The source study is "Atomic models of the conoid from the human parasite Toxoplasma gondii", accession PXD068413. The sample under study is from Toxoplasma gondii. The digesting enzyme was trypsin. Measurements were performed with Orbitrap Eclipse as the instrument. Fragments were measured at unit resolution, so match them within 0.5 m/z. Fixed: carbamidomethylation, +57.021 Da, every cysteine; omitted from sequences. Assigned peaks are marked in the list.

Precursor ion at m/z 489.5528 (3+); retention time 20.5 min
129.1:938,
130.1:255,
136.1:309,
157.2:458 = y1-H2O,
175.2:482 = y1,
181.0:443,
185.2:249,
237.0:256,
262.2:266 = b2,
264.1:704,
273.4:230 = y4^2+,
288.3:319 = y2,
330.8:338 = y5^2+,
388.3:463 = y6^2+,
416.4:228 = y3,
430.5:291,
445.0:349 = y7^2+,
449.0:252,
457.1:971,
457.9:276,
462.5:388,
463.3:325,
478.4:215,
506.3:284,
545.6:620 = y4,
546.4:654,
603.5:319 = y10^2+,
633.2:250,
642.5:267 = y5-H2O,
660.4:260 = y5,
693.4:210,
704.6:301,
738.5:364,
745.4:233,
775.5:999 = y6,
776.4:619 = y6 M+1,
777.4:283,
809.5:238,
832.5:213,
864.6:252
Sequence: NM(ox)DDSIDDEKLR 99%
Elemental formula: C57H95N17O26S | Precursor error: +0.7 ppm | Share of listed intensity explained: 40% | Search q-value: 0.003 | Source protein: Polyadenylate-binding protein (TGME49_224850, S8GEW7) | Taxon: Toxoplasma gondii | Measured neutral mass: 1465.637 Da | Order taken from the database: N1-M2, D3-S5